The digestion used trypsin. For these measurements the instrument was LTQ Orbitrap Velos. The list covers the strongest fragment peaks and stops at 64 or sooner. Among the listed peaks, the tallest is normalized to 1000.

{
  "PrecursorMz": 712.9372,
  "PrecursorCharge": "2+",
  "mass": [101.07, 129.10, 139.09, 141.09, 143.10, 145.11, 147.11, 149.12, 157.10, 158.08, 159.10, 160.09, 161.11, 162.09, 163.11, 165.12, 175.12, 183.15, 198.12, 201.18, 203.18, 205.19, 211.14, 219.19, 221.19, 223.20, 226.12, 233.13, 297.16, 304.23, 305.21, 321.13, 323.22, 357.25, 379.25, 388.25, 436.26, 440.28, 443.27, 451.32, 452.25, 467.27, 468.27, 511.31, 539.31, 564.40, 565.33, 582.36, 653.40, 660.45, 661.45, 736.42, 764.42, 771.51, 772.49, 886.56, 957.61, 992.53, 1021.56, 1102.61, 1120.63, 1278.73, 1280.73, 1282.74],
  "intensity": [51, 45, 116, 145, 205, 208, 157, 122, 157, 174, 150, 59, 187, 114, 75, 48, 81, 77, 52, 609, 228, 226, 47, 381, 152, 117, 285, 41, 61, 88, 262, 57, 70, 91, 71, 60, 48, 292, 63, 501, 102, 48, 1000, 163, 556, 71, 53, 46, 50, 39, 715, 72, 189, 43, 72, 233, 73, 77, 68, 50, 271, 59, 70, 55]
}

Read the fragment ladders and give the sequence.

The 2+ precursor ion, m/z 712.9372, has neutral mass 1423.860 Da.

y series, read from the C-terminus, starting from water plus a proton (19.018):
y1 451.32: +432.30 = K(+304.21)
y2 564.40: +113.08 = L/I
y3 661.45: +97.05 = P
y5 886.56: +225.11 = perhaps P + Q (order unknown)
What remains between the final y ion and the whole peptide (MH+)? 538.31 = perhaps A + Y, or F + S, or H + P, after taking off the terminal +304.21 (order unknown)

b ladder (N-terminus first), start = proton (1.007):
b1 468.27: +467.26 = Y with the terminal +304.21
b2 539.31: +71.04 = A
b4 764.42: +225.11 = perhaps P + Q (order unknown)
Last b ion to whole peptide (MH+, less water): 642.44 = a gap (residues unknown)

From these steps alone: [iTRAQ8plex]-YA[225.11 Da]PLK[iTRAQ8plex]. Read L as L or I.

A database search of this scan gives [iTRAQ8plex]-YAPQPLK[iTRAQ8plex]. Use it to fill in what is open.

225.11: PQ, 225.111 by calculation
The whole peptide comes to 1423.865 Da, against 1423.860 measured.

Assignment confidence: confident, 99%
Peak labels: 101.07 [Q immonium], 305.21 [tag ion], 436.26 [internal PQPL], 440.28 [a1+], 451.32 [y1+], 468.27 [b1+], 511.31 [a2+], 539.31 [b2+], 564.40 [y2+], 661.45 [y3+], 736.42 [a4+], 764.42 [b4+], 772.49 [y4-NH3+], 886.56 [y5+]